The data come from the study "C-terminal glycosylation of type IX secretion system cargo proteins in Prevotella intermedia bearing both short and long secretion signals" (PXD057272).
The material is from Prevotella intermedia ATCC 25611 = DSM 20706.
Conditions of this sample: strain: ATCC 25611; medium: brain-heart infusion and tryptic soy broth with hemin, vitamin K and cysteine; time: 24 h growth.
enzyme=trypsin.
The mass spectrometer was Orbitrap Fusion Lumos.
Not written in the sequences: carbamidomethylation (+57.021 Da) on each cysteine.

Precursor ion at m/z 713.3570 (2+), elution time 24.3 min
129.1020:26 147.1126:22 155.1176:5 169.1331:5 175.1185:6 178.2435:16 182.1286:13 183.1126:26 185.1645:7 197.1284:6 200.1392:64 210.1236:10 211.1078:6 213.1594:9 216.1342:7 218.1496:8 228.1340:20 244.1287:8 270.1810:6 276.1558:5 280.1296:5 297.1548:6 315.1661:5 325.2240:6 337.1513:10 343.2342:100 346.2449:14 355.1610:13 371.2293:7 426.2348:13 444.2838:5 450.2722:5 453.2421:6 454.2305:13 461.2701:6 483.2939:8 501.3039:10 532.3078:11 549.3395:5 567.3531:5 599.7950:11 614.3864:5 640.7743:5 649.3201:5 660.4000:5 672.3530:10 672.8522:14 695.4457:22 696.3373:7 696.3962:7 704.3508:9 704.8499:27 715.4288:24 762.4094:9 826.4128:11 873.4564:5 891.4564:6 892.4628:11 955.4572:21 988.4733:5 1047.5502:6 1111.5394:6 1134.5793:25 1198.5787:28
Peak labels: 147.11 y1 +K, 218.15 y2 +A, 346.24 y3 +K, 461.27 y4 +D, 532.31 y5 +A, 826.41 y7 +FM(ox), 955.46 y8 +E, 1111.54 y10 +GV, 1198.58 y11 +S, 599.80 y11^2+, 649.32 y12^2+ +V, 228.13 b2 +QV, 315.17 b3 +S, 129.10 y1-H2O, 762.41 y7-CH4SO, 891.46 y8-CH4SO, 1047.55 y10-CH4SO, 1134.58 y11-CH4SO, 210.12 b2-H2O, 211.11 b2-NH3, 297.15 b3-H2O, 355.16 b4-NH3, 453.24 b5-H2O, 454.23 b5-NH3, 200.14 a2, 704.35 prec-H2O^2+, 244.13 int VSG
Possible sequences:
1) QVSGVEFM(ox)ADKAK, probability 99%
Mass error: +1.7 ppm
Matched intensity: 46%
Observed mass: 1424.699 Da
Order not shown by the fragments: G4-V5, F7-M8